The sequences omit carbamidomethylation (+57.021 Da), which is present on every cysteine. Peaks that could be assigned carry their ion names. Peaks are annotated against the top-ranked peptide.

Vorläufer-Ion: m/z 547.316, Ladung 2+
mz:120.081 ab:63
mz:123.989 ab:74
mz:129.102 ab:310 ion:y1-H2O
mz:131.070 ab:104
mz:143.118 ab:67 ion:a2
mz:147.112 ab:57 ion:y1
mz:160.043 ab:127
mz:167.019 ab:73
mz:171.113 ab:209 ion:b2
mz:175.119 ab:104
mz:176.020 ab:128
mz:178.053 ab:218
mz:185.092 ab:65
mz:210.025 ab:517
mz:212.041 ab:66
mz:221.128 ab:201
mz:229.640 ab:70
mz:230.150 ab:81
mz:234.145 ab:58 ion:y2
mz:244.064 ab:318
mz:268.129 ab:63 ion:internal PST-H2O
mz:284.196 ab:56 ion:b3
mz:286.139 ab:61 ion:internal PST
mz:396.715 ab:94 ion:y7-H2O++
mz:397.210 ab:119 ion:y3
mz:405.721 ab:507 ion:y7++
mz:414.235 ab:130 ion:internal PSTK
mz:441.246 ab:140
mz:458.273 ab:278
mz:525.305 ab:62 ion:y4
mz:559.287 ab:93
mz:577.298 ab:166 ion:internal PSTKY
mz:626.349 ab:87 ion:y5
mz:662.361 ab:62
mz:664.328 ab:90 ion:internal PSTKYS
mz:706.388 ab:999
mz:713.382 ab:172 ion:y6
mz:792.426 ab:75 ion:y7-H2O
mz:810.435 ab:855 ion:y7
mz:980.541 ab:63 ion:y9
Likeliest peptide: IGIPSTKYSK (prob. 99%)
Mods: none; Chemical formula: C50H84N12O15; Theoretical neutral mass: 1092.6179 Da; Intensity explained: 47%; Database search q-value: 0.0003; Organism: Mus musculus; Measured neutral mass: 1092.617 Da; Order not fixed by the main ion series: none

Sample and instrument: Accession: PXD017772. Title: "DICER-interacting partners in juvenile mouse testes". The material is from Mus musculus. Recorded for this sample: material: testis lysate; time: 17-18 days postpartum; treatment: anti-DICER immunoprecipitation; extract: immunoprecipitate, on-bead trypsin digest. Proteolysis was carried out with trypsin. The fragmentation method was HCD, and the measurements were made on Q Exactive HF-X.